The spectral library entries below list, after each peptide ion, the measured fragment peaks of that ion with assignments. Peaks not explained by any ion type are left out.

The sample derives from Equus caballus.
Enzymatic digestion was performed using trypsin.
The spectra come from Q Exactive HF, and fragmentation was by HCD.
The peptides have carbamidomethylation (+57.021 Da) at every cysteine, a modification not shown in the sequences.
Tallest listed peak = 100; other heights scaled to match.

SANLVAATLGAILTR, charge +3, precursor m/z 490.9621
131.082 / 26 <a2>;
143.119 / 4 <internal-VA-CO>;
157.135 / 5 <internal-AI-CO>;
158.093 / 2 <y1-NH3>;
159.077 / 17 <b2>;
171.114 / 7 <internal-VA>;
175.120 / 15 <y1>;
185.129 / 3 <internal-AI>;
185.166 / 3 <internal-LV-CO>;
187.145 / 8 <internal-TL-CO>;
197.129 / 3 <internal-TL-H2O>;
200.140 / 10 <internal-NL-CO>;
213.160 / 3 <internal-LV>;
215.140 / 4 <internal-TL>;
228.136 / 9 <internal-NL>;
242.151 / 9 <internal-VAA>;
251.673 / 4 <y4 2+>;
259.142 / 6 <y2-NH3>;
273.121 / 15 <b3>;
276.168 / 12 <y2>;
327.205 / 6 <internal-NLV>;
358.211 / 5 <a4>;
368.195 / 3 <b4-H2O>;
372.229 / 3 <y3-NH3>;
386.205 / 13 <b4>;
389.253 / 33 <y3>;
467.261 / 4 <b5-H2O>;
468.248 / 4 <b5-NH3>;
485.271 / 8 <b5>;
502.338 / 25 <y4>;
538.302 / 3 <b6-H2O>;
539.285 / 3 <b6-NH3>;
556.310 / 6 <b6>;
573.376 / 19 <y5>;
610.323 / 3 <b7-NH3>;
627.350 / 4 <b7>;
630.396 / 100 <y6>;
710.389 / 6 <b8-H2O>;
728.404 / 5 <b8>;
743.481 / 18 <y7>;
844.532 / 8 <y8>;
915.567 / 5 <y9>;
968.591 / 4 <y10-H2O>;
986.602 / 8 <y10>
P(correct): 99%

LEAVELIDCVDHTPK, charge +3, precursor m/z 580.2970
129.103 / 10 <y1-H2O>;
143.119 / 55 <internal-AV-CO>;
147.114 / 10 <y1>;
171.114 / 56 <internal-AV>;
201.088 / 12 <internal-EA>;
201.124 / 23 <internal-VE-CO>;
215.140 / 100 <a2>;
229.120 / 24 <internal-VE>;
243.135 / 74 <b2>;
244.166 / 26 <y2>;
300.157 / 52 <internal-EAV>;
314.173 / 20 <b3>;
342.206 / 9 <internal-VEL>;
345.217 / 10 <y3>;
385.249 / 7 <a4>;
413.243 / 13 <b4>;
429.200 / 7 <internal-EAVE>;
482.275 / 12 <y4>;
486.219 / 8 <y8 2+>;
542.760 / 10 <y9 2+>;
597.299 / 10 <y5>;
599.306 / 11 <y10 2+>;
654.819 / 11 <y11-H2O 2+>;
663.826 / 21 <y11 2+>;
696.372 / 8 <y6>;
748.876 / 16 <y13 2+>;
813.397 / 8 <y14 2+>;
856.394 / 16 <y7>;
953.424 / 9 <y8-H2O>;
954.422 / 10 <y8-H2O isotope>;
971.429 / 59 <y8>;
1066.510 / 8 <y9-H2O>;
1084.513 / 35 <y9>;
1197.600 / 17 <y10>;
1326.649 / 12 <y11>
P(correct): 99%

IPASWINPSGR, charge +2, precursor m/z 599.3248
86.097 / 100 <immonium L/I>;
159.092 / 29 <immonium W>;
175.120 / 10 <y1>;
183.150 / 8 <a2>;
211.145 / 7 <b2>;
256.131 / 5 <internal-PAS>;
416.228 / 6 <y4>;
458.244 / 7 <internal-ASWI>;
530.271 / 9 <y5>;
542.783 / 11 <y10 2+>;
643.355 / 13 <y6>;
829.432 / 7 <y7>;
916.469 / 14 <y8>;
987.507 / 13 <y9>;
1084.562 / 6 <y10>
P(correct): 99%

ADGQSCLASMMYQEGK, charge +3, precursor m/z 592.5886
129.103 / 31 <y1-H2O>;
130.087 / 13 <y1-NH3>;
133.044 / 11 <immonium C(cam)>;
136.076 / 54 <immonium Y>;
147.114 / 26 <y1>;
157.135 / 7 <internal-LA-CO>;
159.078 / 25 <a2>;
185.130 / 8 <internal-LA>;
186.089 / 13 <internal-GQ>;
186.125 / 8 <y2-H2O>;
187.072 / 31 <b2>;
187.109 / 8 <y2-NH3>;
191.086 / 19 <internal-SM-CO>;
204.135 / 31 <y2>;
219.081 / 13 <internal-SM>;
248.071 / 18 <internal-SC>;
258.110 / 11 <internal-QE>;
292.130 / 18 <internal-YQ>;
301.115 / 8 <internal-DGQ>;
315.168 / 32 <y3-H2O>;
333.179 / 36 <y3>;
350.122 / 8 <internal-SMM>;
361.156 / 12 <internal-SCL>;
372.154 / 8 <b4>;
421.172 / 10 <internal-YQE>;
423.170 / 12 <internal-MYQ>;
432.195 / 8 <internal-SCLA>;
441.173 / 8 <b5-H2O>;
443.231 / 17 <y4-H2O>;
444.211 / 32 <y4-NH3>;
459.186 / 8 <b5>;
461.238 / 29 <y4>;
601.204 / 14 <b6-H2O>;
619.216 / 23 <b6>;
624.302 / 97 <y5>;
714.293 / 9 <b7-H2O>;
732.298 / 18 <b7>;
755.342 / 100 <y6>;
872.356 / 13 <b9-H2O>;
886.382 / 28 <y7>;
890.367 / 8 <b9>;
973.415 / 60 <y8>;
1044.454 / 24 <y9>
P(correct): 99%

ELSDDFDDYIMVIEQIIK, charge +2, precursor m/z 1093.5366
201.124 / 16 <internal-LS>;
203.067 / 14 <internal-SD>;
215.140 / 61 <a2>;
225.124 / 14 <b2-H2O>;
243.135 / 32 <b2>;
260.198 / 27 <y2>;
312.159 / 13 <b3-H2O>;
318.095 / 45 <internal-SDD>;
371.194 / 25 <internal-IEQ>;
501.342 / 22 <y4>;
542.210 / 36 <b5-H2O>;
630.387 / 41 <y5>;
743.470 / 54 <y6>;
842.535 / 37 <y7>;
973.586 / 100 <y8>;
1082.389 / 13 <b9-H2O>;
1086.666 / 66 <y9>;
1249.715 / 29 <y10>;
1364.744 / 29 <y11>;
1479.790 / 55 <y12>;
1626.836 / 29 <y13>;
1741.876 / 13 <y14>;
1943.934 / 15 <y16>
P(correct): 99%